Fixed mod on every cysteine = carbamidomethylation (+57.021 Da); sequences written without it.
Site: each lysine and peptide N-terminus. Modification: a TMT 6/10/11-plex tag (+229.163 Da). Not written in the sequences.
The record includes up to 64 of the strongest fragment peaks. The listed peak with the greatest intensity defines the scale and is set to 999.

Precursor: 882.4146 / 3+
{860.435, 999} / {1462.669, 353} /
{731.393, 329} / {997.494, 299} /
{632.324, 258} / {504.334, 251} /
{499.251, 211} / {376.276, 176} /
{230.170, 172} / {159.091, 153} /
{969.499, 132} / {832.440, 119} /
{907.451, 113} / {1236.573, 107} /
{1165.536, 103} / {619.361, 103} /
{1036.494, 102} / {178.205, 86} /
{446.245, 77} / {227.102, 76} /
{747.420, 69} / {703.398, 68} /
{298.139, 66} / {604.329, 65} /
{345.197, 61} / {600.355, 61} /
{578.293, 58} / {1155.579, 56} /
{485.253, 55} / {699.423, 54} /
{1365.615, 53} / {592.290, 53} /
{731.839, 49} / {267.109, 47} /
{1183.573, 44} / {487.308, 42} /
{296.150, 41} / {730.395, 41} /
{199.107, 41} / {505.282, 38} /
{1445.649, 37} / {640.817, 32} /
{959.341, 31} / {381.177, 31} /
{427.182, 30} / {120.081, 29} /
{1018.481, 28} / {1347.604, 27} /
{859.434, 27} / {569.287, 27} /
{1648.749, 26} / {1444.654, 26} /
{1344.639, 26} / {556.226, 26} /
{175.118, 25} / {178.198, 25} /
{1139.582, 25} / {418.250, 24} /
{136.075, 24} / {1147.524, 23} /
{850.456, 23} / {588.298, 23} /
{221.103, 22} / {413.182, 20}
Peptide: DTWVEHWPEAEECQDQK (0.99)
Modifications: only the fixed ones; Elemental formula: C110[13C]8H171N27[15N]2O38S; Calculated mass: 2644.2270 Da; Mass error: -1.9 ppm; Intensity explained: 88%; Neutral mass: 2644.222 Da; Order taken from the database: none
Fragment assignments:
{860.435, 999} <b5> / {1462.669, 353} <y10> /
{731.393, 329} <b4> / {997.494, 299} <b6> /
{632.324, 258} <b3> / {504.334, 251} <y2> /
{499.251, 211} <b6++> / {376.276, 176} <y1> /
{230.170, 172} <cleaved tag> / {159.091, 153} <Imm-W> /
{969.499, 132} <a6> / {832.440, 119} <a5> /
{907.451, 113} <y5> / {1236.573, 107} <y8> /
{1165.536, 103} <y7> / {619.361, 103} <y3> /
{1036.494, 102} <y6> / {178.205, 86} <none> /
{446.245, 77} <b2> / {227.102, 76} <internal-PE> /
{747.420, 69} <y4> / {703.398, 68} <a4> /
{298.139, 66} <internal-PEA> / {604.329, 65} <a3> /
{345.197, 61} <b1> / {600.355, 61} <none> /
{578.293, 58} <none> / {1155.579, 56} <a7> /
{485.253, 55} <none> / {699.423, 54} <none> /
{1365.615, 53} <y9> / {592.290, 53} <b7++> /
{731.839, 49} <y10++> / {267.109, 47} <internal-EH> /
{1183.573, 44} <b7> / {487.308, 42} <y2-NH3> /
{296.150, 41} <none> / {730.395, 41} <y4-NH3> /
{199.107, 41} <internal-PE-CO> / {505.282, 38} <none> /
{1445.649, 37} <y10-NH3> / {640.817, 32} <b8++> /
{959.341, 31} <none> / {381.177, 31} <none> /
{427.182, 30} <internal-PEAE> / {120.081, 29} <none> /
{1018.481, 28} <y6-H2O> / {1347.604, 27} <y9-H2O> /
{859.434, 27} <none> / {569.287, 27} <none> /
{1648.749, 26} <y11> / {1444.654, 26} <y10-H2O> /
{1344.639, 26} <none> / {556.226, 26} <internal-PEAEE> /
{175.118, 25} <none> / {178.198, 25} <none> /
{1139.582, 25} <none> / {418.250, 24} <a2> /
{136.075, 24} <none> / {1147.524, 23} <y7-H2O> /
{850.456, 23} <none> / {588.298, 23} <none> /
{221.103, 22} <none> / {413.182, 20} <internal-WPE>

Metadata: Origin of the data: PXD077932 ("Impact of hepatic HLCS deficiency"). Sample: Mus musculus. The peptides come from proteins digested with trypsin. Measured on Orbitrap Fusion Lumos (HCD).